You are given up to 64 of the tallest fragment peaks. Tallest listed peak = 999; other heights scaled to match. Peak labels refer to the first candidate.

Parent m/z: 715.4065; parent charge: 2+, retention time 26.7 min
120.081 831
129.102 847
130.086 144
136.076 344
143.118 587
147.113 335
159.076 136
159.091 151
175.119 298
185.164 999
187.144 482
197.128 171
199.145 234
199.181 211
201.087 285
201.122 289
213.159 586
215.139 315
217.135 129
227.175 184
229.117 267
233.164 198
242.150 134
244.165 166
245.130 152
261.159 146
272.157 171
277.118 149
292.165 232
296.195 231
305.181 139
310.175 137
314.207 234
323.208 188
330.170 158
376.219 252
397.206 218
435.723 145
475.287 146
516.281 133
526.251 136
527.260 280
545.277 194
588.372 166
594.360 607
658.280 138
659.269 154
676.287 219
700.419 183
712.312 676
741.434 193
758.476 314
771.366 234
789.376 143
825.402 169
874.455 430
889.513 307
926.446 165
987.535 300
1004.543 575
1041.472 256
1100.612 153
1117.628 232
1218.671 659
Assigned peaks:
175.119: y_1 +R
516.281: y_4 +NNI
700.419: y_6 +AL
874.455: y_7 +C(pam)
987.535: y_8 +L
1100.612: y_9 +L
199.145: b_2 +VV
Best candidate: VVMLLC(pam)ALNNIR (possible, 40%)

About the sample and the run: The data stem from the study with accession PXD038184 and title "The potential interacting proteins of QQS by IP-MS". The sample was sourced from Arabidopsis thaliana. Recorded for this sample: material: anthers; time: flower stage 12-15; extract: immunoprecipitate. Proteolysis was carried out with trypsin. The mass spectrometer used was LTQ, with HCD as the fragmentation method.